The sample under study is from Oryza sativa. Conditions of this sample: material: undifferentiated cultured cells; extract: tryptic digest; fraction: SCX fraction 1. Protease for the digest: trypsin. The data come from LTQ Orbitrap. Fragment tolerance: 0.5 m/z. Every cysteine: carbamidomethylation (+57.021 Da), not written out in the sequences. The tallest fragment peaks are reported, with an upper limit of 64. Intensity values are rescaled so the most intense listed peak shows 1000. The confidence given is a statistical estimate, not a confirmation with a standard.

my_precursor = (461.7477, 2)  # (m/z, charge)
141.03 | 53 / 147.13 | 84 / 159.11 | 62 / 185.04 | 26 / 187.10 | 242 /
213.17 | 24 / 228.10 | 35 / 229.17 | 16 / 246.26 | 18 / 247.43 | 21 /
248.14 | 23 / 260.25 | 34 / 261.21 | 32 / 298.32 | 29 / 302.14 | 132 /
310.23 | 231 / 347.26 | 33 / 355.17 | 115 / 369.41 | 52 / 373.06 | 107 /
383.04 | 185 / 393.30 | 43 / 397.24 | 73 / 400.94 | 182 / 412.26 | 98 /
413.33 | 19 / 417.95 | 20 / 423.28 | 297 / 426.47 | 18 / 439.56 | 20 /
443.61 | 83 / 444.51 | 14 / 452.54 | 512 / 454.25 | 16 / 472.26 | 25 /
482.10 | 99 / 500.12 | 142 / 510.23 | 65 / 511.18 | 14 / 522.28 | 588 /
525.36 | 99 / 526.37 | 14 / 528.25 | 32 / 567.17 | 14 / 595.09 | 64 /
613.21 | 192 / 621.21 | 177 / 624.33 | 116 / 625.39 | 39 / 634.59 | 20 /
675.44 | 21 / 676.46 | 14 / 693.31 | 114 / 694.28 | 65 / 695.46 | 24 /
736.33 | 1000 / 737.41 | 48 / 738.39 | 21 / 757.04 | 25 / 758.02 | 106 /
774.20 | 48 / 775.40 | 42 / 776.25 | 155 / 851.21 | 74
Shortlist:
  ADDVVLYK (confident, 99%)
Mods: none; Calculated mass: 921.4807 Da; Precursor error: +0.1 ppm; Explained intensity: 70%; Backbone bonds with an ion: 6 of 7; Measured neutral mass: 921.481 Da; Residues whose order the peaks leave open: A1-D2
Marked peaks: 147.13 [y1], 159.11 [a2], 187.10 [b2], 302.14 [b3], 310.23 [y2], 373.06 [a4], 383.04 [b4-H2O], 400.94 [b4], 423.28 [y3], 452.54 [precursor-H2O²⁺], 482.10 [b5-H2O], 500.12 [b5], 522.28 [y4], 595.09 [b6-H2O], 613.21 [b6], 621.21 [y5], 736.33 [y6], 737.41 [y6 M+1], 776.25 [b7]